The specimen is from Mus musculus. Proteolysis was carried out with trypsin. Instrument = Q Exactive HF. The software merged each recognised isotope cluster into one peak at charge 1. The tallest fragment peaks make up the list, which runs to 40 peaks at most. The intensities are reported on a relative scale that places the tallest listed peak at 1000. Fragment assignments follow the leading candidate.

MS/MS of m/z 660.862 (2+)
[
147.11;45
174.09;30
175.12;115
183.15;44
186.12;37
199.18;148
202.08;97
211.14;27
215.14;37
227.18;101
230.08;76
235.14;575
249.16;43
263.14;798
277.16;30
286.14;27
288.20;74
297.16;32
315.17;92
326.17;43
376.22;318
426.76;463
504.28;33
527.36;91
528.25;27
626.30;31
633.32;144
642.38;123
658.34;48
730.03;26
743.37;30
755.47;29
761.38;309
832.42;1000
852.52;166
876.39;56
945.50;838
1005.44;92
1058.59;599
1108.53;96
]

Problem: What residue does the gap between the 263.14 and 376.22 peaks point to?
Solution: A residue mass of 113.08, that of leucine or isoleucine (L/I), matches the observed gap of 113.08.

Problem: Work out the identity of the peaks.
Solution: 175.12: y1, 199.18: int II-CO, 227.18: int II, 235.14: a2, 249.16: int YI-CO, 263.14: b2, 277.16: int YI, 288.20: y2, 376.22: b3, 504.28: y4, 633.32: y5, 743.37: y6-H2O, 761.38: y6, 832.42: y7, 945.50: y8, 1058.59: y9

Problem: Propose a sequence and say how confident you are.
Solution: VYIIAQESELR (near certain)